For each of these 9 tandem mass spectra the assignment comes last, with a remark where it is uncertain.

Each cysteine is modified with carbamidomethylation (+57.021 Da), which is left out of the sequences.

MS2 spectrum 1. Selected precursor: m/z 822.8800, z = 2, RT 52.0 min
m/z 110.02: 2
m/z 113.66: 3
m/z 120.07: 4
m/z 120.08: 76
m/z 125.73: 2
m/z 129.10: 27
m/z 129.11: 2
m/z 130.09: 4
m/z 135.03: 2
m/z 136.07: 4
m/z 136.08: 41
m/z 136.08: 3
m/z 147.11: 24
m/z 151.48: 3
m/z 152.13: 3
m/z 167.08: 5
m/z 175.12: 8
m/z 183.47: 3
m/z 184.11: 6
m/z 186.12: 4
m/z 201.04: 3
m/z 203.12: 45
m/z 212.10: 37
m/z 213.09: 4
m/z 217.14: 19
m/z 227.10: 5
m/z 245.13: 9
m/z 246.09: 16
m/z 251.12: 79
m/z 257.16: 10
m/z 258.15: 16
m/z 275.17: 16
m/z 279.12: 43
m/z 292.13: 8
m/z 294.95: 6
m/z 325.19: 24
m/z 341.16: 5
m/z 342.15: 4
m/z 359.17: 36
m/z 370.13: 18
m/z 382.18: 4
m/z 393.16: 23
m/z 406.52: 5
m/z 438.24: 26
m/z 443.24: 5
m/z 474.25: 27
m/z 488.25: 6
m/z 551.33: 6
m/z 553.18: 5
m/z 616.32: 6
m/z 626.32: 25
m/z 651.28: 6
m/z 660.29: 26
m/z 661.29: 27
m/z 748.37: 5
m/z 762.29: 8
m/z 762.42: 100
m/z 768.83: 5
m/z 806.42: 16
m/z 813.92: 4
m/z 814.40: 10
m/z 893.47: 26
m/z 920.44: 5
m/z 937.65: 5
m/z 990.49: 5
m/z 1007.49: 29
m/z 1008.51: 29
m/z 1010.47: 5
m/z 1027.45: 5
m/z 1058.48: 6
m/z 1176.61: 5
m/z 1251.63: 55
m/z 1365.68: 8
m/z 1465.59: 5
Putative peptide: FMNPFNMPNLYQK as its M+1 isotope [0.90]
Chemical formula: C76H110N18O19S2; Share of listed intensity explained: 69%; Organism: Homo sapiens
Ion assignments:
y6	762.42
a2	251.12
immonium F	120.08
y10	1251.63
b2	279.12
immonium Y	136.08
internal NP	212.10
internal NPF	359.17
y8	1007.49
y1-H2O	129.10
y3	438.24
y7	893.47
y10++	626.32
y1	147.11
internal PNL	325.19
b3	393.16
internal PF-CO	217.14
y2	275.17
y2-NH3	258.15
internal MN	246.09
y2-H2O	257.16
internal PF	245.13
internal YQ	292.13
y11	1365.68
internal NP-CO	184.11
internal PNLY	488.25
internal PNLYQ	616.32
y4	551.33
y8-NH3	990.49
y1-NH3	130.09

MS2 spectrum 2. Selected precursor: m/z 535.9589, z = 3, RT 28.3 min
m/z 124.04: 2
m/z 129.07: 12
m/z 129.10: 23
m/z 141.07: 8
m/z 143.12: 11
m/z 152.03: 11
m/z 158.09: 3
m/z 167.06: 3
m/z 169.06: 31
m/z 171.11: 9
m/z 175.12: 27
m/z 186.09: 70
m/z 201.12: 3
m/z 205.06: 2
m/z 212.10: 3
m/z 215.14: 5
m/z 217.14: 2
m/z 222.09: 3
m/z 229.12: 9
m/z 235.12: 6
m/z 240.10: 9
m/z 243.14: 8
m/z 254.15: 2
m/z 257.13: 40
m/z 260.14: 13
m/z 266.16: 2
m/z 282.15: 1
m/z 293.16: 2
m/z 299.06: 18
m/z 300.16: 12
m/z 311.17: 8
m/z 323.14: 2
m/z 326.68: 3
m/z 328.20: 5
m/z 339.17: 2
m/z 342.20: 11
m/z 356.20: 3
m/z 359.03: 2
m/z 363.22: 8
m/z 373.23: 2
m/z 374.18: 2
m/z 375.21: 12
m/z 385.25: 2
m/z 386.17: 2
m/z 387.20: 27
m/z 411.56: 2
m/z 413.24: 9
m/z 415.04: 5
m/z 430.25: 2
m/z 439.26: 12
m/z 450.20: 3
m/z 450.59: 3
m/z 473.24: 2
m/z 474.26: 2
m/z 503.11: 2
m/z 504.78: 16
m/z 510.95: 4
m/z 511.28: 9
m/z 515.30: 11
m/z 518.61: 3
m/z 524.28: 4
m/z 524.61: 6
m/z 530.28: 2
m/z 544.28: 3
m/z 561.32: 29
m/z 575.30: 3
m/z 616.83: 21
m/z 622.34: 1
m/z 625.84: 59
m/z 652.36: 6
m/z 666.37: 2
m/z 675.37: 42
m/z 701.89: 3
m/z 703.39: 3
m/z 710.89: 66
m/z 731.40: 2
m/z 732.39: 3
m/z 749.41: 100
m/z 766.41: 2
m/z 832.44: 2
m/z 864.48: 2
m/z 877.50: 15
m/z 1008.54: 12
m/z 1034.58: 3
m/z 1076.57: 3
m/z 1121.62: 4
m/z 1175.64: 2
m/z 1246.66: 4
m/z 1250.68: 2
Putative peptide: GQAVELMKPHKPDR [0.99]
Chemical formula: C69H116N22O20S; Share of listed intensity explained: 82%; Organism: Homo sapiens
Ion assignments:
y6	749.41
b2	186.09
y12++	710.89
y10++	625.84
y11++	675.37
b3	257.13
b2-NH3	169.06
y9++	561.32
y1	175.12
y3	387.20
y10-H2O++	616.83
y8++	504.78
y7	877.50
internal MK	260.14
y8	1008.54
y6++	375.21
y7++	439.26
internal AVE	300.16
internal AV-CO	143.12
internal VEL	342.20
y4	515.30
internal AVEL	413.24
b3-NH3	240.10
internal AV	171.11
internal VE	229.12
internal KPH	363.22
internal EL	243.14
y5	652.36
internal PH	235.12
internal EL-CO	215.14
a4	328.20
y9	1121.62
internal PHKPD	575.30
y5++	326.68
internal VE-CO	201.12
y12-H2O++	701.89
y11+++	450.59
a2	158.09
y6-NH3	732.39
b4	356.20
y11-H2O++	666.37
y10	1250.68
internal HK	266.16
b4-NH3	339.17
prec-NH3+++	530.28
internal ELM	374.18
y13-NH3++	766.41
internal VELM	473.24
y12+++	474.26
internal LMK	373.23
y6-H2O	731.40
y7-H2O++	430.25
internal AVE-H2O	282.15

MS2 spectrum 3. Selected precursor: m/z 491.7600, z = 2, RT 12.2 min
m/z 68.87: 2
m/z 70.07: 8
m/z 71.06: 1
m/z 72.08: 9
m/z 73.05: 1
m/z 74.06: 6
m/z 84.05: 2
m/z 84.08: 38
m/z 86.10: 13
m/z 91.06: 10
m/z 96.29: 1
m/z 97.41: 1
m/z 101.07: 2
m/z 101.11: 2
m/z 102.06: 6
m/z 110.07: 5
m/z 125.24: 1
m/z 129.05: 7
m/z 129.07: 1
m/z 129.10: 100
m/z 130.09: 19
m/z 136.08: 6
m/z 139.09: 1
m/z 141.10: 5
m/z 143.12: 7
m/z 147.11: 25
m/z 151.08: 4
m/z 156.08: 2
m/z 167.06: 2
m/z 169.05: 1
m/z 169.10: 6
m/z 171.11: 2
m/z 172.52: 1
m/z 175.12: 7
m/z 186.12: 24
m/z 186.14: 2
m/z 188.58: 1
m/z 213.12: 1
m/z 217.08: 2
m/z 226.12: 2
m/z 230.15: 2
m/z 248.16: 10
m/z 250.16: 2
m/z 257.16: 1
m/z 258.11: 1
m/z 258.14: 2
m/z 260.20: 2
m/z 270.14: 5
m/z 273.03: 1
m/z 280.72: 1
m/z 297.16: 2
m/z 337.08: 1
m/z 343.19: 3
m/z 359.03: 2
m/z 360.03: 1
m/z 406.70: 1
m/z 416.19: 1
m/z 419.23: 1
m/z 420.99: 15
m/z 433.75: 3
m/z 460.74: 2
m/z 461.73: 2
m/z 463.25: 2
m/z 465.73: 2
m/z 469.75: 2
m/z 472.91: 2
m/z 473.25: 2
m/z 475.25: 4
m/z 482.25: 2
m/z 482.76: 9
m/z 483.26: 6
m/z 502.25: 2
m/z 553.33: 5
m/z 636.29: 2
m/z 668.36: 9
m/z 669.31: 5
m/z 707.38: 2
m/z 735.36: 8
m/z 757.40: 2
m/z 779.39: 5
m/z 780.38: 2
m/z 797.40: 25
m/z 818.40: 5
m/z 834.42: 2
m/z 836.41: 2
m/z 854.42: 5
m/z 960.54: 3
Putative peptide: Q(deam)GQDHRLK [0.20] or QGQDHRLK as its M+1 isotope [0.10] or QGQ(deam)DHRLK [0.10]
Ion assignments under the best match:
y1-H2O	129.10
immonium K-NH3	84.08
y1	147.11
y1-NH3	130.09
immonium L/I	86.10
prec-H2O++	482.76
a1	102.06
immonium H	110.07
b7-H2O	818.40
y2	260.20
b7	836.41
immonium Q-NH3	84.05
immonium Q	101.07
immonium K	101.11

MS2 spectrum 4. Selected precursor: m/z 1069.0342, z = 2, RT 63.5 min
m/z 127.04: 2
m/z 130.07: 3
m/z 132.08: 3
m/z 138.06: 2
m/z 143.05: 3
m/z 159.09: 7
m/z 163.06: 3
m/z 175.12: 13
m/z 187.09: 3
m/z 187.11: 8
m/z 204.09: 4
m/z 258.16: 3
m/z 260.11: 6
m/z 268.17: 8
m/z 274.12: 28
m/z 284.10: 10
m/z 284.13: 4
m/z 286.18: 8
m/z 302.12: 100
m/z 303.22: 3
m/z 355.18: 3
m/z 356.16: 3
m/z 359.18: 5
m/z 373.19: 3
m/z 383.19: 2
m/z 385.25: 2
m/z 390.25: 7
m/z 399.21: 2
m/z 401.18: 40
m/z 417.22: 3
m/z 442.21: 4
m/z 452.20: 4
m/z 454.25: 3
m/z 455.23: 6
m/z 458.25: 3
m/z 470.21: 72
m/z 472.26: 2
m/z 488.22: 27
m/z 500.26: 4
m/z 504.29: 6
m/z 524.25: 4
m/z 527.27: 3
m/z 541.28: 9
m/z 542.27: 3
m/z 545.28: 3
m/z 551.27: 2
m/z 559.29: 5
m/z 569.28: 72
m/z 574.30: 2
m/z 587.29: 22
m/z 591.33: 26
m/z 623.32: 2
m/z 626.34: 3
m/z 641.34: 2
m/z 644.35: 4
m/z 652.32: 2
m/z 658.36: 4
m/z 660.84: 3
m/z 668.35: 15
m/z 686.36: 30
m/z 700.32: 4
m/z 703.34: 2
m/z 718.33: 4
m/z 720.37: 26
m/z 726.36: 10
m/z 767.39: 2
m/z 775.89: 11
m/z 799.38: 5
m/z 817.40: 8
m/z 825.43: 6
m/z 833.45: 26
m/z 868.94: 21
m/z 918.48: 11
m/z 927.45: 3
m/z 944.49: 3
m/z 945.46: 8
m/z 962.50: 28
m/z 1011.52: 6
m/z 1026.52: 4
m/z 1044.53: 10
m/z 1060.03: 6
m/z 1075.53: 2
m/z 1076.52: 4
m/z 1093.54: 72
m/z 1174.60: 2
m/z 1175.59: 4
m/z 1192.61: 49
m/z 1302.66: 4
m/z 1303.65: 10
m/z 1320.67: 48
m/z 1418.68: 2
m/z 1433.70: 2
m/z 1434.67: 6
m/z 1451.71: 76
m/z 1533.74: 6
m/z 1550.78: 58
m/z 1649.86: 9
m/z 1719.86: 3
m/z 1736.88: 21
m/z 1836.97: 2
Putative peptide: DWVSVVMQVMELESNSKR [0.99]
Chemical formula: C91H149N25O30S2; Share of listed intensity explained: 89%; Organism: Homo sapiens
Ion assignments:
b2	302.12
y12	1451.71
b5-H2O	569.28
y9	1093.54
b4-H2O	470.21
y13	1550.78
y10	1192.61
y11	1320.67
b3	401.18
b6	686.36
y8	962.50
a2	274.12
b4	488.22
y5	591.33
y7	833.45
y6	720.37
b5	587.29
y15	1736.88
y15++	868.94
b6-H2O	668.35
y1	175.12
y13++	775.89
y16++	918.48
b9	1044.53
y11-NH3	1303.65
y12++	726.36
y14	1649.86
internal VS	187.11
b8	945.46
b7	817.40
immonium W	159.09
y3	390.25
y12-NH3	1434.67
y14++	825.43
prec-H2O++	1060.03
y17++	1011.52
y4	504.29
y13-NH3	1533.74
internal MQ	260.11
b7-H2O	799.38
a5	559.29
internal VMQ	359.18
y10-NH3	1175.59
y11-H2O	1302.66
a6	658.36
y9-NH3	1076.52
b9-H2O	1026.52
y2	303.22
y8-H2O	944.49
internal VVMQ	458.25
b8-H2O	927.45
a3	373.19
y15-NH3	1719.86
internal SVVM	417.22
y11++	660.84
y11-NH3++	652.32
y9-H2O	1075.53
y6-NH3	703.34
internal VSVV	385.25
y12-H2O	1433.70
y5-NH3	574.30
y10-H2O	1174.60
y13-NH3++	767.39

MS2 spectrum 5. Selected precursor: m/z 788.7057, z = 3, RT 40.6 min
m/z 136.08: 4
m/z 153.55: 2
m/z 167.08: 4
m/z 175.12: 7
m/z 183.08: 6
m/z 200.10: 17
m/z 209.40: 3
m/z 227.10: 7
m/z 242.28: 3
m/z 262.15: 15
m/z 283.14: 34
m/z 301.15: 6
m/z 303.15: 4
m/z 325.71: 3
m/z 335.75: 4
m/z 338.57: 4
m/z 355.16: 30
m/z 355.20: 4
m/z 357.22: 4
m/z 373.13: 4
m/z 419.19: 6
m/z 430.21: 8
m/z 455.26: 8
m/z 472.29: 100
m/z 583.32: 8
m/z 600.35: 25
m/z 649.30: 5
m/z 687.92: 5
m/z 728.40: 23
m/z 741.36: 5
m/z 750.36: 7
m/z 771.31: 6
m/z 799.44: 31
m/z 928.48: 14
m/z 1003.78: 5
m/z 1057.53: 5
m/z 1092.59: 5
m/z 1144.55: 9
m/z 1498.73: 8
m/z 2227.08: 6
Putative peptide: AQTFPSYAPEQSEEAQQPLSR [0.99]
Chemical formula: C102H154N28O37; Share of listed intensity explained: 81%; Organism: Homo sapiens
Ion assignments:
y4	472.29
b3-H2O	283.14
y7	799.44
internal PEQ	355.16
y5	600.35
y6	728.40
b2	200.10
y2	262.15
y8	928.48
y10	1144.55
b4-H2O	430.21
y4-NH3	455.26
y5-NH3	583.32
y1	175.12
internal PE	227.10
b2-NH3	183.08
b3	301.15
internal PSYA	419.19
y9	1057.53
y3-H2O	357.22
immonium Y	136.08

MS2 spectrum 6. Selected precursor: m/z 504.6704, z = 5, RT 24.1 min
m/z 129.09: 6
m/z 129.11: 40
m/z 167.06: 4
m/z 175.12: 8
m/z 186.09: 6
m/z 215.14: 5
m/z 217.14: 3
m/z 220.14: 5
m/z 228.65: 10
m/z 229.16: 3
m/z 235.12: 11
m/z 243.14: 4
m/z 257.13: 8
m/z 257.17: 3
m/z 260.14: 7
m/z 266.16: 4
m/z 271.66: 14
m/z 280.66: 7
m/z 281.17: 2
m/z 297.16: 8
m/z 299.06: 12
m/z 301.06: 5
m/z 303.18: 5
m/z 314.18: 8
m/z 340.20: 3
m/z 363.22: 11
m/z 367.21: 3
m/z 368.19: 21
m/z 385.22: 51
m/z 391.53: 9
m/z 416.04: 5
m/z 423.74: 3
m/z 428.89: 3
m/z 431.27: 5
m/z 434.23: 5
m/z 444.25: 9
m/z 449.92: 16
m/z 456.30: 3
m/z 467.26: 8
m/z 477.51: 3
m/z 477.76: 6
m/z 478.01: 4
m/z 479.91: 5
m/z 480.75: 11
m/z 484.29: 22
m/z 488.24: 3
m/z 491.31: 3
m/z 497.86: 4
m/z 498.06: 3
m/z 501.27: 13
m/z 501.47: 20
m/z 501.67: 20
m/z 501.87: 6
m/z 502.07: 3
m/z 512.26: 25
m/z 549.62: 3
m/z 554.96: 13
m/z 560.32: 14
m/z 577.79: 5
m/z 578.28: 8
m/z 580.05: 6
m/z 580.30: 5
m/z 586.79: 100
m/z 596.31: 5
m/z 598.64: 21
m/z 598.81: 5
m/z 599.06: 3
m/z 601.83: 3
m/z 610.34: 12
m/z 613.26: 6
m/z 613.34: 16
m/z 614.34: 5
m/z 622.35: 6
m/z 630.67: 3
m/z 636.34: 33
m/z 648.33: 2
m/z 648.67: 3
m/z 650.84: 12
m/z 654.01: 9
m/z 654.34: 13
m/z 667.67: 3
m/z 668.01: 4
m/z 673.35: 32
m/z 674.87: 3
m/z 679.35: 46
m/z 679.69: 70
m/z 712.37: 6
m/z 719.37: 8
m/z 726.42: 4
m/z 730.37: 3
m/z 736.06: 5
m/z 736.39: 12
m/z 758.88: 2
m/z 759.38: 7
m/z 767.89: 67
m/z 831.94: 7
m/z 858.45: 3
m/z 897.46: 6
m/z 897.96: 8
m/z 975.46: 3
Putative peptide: KGQAVELMKPHKPDREDEKQR [0.99]
Chemical formula: C106H179N35O34S; Share of listed intensity explained: 76%; Organism: Homo sapiens
Ion assignments:
y9++	586.79
y16+++ iso1	679.69
y12++	767.89
b4	385.22
y16+++	679.35
y15+++	636.34
y12+++	512.26
b5	484.29
b4-NH3	368.19
y14+++	598.64
prec-NH3^5 iso2	501.67
prec-NH3^5 iso1	501.47
b12+++	449.92
y4	560.32
y4-H2O++	271.66
prec-NH3^5	501.27
b17+++ iso1	654.34
y13+++	554.96
y10++	650.84
y18+++ iso1	736.39
b11++	610.34
y7++	480.75
internal PH	235.12
internal KPH	363.22
y9+++	391.53
b17+++	654.01
b3-NH3	297.16
y11++	719.37
y9-NH3++	578.28
b5-NH3	467.26
internal GQA	257.13
y14++ iso1	897.96
b3	314.18
y4++	280.66
internal MK	260.14
y13++	831.94
y12-NH3++	759.38
prec-NH3^5 iso3	501.87
y14++	897.46
y17+++	712.37
internal PDRED	613.26
b6-NH3	596.31
y10+++	434.23
y9-H2O++	577.79
y3	431.27
y18+++	736.06
y11+++	479.91
y2	303.18
internal HK	266.16
b7	726.42
internal EL	243.14
internal KPHK	491.31
b11-NH3++	601.83
b4-H2O	367.21
a5	456.30
y12-H2O++	758.88

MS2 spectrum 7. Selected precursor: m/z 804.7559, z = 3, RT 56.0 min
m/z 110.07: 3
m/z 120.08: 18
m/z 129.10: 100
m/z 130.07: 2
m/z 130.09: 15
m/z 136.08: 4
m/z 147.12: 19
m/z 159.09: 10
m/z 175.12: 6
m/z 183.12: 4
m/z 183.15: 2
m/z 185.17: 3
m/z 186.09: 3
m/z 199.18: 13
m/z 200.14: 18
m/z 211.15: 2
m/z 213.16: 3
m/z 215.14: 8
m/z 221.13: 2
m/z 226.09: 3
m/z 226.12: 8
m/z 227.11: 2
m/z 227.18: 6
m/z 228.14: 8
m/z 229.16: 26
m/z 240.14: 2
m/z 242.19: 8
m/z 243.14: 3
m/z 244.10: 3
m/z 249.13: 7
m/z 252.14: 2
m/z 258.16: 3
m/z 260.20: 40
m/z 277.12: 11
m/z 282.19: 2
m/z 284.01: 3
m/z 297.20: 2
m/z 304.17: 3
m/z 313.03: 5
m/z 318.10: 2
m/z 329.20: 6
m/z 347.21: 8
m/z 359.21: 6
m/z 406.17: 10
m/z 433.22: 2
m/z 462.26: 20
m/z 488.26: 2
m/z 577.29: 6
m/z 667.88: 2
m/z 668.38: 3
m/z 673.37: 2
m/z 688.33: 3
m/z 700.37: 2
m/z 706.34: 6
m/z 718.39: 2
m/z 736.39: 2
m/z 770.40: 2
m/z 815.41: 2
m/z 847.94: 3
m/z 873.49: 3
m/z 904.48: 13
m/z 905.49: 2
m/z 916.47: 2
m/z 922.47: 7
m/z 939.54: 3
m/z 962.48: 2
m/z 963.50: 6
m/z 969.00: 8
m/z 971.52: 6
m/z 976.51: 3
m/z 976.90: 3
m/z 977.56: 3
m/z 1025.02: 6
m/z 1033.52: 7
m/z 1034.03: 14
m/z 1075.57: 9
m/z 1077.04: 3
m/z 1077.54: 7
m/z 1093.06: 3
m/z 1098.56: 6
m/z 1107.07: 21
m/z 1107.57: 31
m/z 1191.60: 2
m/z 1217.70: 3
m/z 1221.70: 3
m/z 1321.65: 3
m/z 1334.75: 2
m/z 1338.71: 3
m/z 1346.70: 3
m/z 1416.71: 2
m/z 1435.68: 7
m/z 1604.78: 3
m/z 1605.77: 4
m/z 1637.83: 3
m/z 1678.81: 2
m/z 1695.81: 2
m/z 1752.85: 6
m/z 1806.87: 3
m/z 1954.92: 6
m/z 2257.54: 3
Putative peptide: AKFEELNMDLFRSTMKPVQK [0.90]
Chemical formula: C107H174N28O31S2; Share of listed intensity explained: 30%; Organism: Homo sapiens
Ion assignments:
y18++ iso1	1107.57
y18++	1107.07
y1	147.12
b2	200.14
immonium F	120.08
y1-NH3	130.09
y17++ iso1	1034.03
y15++	904.48
b3	347.21
y16++	969.00
y17++	1033.52
b3-H2O	329.20
y17-NH3++	1025.02
y18-NH3++	1098.56
b2-NH3	183.12
y11++ iso1	668.38
y14++	847.94
y11	1334.75
b6-H2O	700.37
b7-NH3	815.41
b16-H2O++	962.48
y11++	667.88
b6	718.39

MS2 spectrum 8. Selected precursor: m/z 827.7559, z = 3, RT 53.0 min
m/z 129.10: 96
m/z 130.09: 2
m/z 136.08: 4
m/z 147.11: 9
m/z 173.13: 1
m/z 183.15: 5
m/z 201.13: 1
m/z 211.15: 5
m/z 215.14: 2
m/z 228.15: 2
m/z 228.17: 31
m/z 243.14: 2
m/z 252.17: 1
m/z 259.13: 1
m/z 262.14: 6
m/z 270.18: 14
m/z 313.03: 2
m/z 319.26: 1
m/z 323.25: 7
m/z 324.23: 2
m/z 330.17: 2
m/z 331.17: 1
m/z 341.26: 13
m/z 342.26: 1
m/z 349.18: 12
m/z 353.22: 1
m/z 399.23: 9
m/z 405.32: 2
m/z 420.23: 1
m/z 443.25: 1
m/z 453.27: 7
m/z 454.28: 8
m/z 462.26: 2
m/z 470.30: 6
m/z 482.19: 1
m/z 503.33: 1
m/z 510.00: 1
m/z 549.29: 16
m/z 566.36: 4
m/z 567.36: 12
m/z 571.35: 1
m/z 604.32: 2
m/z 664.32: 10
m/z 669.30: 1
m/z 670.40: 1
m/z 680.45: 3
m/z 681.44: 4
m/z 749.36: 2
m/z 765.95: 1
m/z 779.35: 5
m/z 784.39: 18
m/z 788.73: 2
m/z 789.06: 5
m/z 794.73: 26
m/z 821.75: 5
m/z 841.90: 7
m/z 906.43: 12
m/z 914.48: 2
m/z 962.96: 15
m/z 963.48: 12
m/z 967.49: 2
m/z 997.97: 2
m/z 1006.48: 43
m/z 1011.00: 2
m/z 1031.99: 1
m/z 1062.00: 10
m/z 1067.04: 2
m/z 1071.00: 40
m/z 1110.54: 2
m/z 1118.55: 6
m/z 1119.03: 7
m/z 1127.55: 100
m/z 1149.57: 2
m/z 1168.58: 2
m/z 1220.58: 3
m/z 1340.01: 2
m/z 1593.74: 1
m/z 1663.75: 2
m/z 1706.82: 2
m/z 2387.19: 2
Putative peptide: VKLESLEDAYILRGDDDSLSDK [0.99]
Chemical formula: C106H173N27O41; Share of listed intensity explained: 82%; Organism: Homo sapiens
Ion assignments:
y20++	1127.55
y1-H2O	129.10
y18++	1006.48
y19++	1071.00
b2	228.17
y21+++	794.73
y14++	784.39
y5	549.29
y17++	962.96
b3	341.26
y16++	906.43
y3	349.18
y19-H2O++	1062.00
y6	664.32
y1	147.11
y15++	841.90
b3-H2O	323.25
y20-NH3++	1119.03
b4-NH3	453.27
y20-H2O++	1118.55
y2	262.14
b4	470.30
y7	779.35
prec-H2O+++	821.75
b2-NH3	211.15
immonium Y	136.08
y11	1220.58
internal LES	330.17
y1-NH3	130.09
y18-NH3++	997.97
internal LE	243.14
internal LE-CO	215.14
b3-NH3	324.23
b8	914.48
y4	462.26
b19++	1067.04
internal LESL	443.25
internal SL	201.13
y3-H2O	331.17
internal SL-CO	173.13

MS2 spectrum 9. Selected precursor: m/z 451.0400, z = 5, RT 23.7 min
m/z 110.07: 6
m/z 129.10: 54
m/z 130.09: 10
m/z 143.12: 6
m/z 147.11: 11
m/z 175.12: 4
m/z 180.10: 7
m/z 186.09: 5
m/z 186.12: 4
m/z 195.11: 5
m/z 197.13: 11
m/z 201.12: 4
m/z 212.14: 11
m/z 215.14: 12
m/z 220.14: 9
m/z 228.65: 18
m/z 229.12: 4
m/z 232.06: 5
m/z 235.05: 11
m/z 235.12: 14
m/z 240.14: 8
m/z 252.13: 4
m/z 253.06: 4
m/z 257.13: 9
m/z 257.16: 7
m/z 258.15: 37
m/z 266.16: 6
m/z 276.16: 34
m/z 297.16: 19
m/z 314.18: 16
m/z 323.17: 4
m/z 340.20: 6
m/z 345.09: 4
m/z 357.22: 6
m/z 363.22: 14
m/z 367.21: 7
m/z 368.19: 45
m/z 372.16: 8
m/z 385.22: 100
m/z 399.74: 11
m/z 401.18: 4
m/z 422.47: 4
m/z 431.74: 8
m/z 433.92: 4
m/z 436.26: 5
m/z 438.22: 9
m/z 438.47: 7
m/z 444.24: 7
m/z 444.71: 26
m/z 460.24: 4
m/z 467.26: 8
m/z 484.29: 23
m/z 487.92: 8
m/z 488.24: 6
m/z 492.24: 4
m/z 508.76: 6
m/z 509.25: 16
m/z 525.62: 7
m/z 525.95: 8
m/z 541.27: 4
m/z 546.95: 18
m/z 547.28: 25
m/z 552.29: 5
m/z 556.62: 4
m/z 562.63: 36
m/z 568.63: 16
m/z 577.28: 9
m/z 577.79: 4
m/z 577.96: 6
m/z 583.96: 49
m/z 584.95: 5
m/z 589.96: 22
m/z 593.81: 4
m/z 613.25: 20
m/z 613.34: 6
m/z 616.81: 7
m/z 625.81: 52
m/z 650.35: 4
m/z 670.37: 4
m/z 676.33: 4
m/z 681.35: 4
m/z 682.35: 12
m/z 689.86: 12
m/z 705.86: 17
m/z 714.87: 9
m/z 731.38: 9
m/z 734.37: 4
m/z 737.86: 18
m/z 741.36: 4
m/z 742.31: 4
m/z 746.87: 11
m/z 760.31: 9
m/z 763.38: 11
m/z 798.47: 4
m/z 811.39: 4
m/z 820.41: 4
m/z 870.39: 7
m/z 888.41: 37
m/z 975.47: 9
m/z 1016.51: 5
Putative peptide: KGQAVELM(ox)KPHKPDREDEK [0.99]
Chemical formula: C95H159N29O32S; Share of listed intensity explained: 59%; Organism: Homo sapiens
Ion assignments:
b4	385.22
y1-H2O	129.10
y10++	625.81
b4-NH3	368.19
y2-H2O	258.15
y7	888.41
y2	276.16
y7++	444.71
y13+++ iso1	547.28
b5	484.29
y14+++	589.96
b3-NH3	297.16
y13+++	546.95
b3	314.18
y12+++	509.25
internal PH	235.12
internal KPH	363.22
y11++	689.86
y12++	763.38
y1	147.11
y1-NH3	130.09
y9++	577.28
y12-CH4SO++	731.38
internal GQA	257.13
b5-NH3	467.26
b14+++	525.95
b4-H2O	367.21
y7-H2O	870.39
y10-H2O++	616.81
internal HK	266.16
y8++	508.76
immonium H	110.07
b6	613.34
a4	357.22
internal GQ	186.09
y8	1016.51
b2	186.12
y11+++	460.24
internal DRE	401.18
internal VE-CO	201.12
internal VE	229.12
y5	676.33

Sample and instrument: Sample: Homo sapiens. The proteins were cleaved with trypsin. For these spectra the fragmentation method was HCD.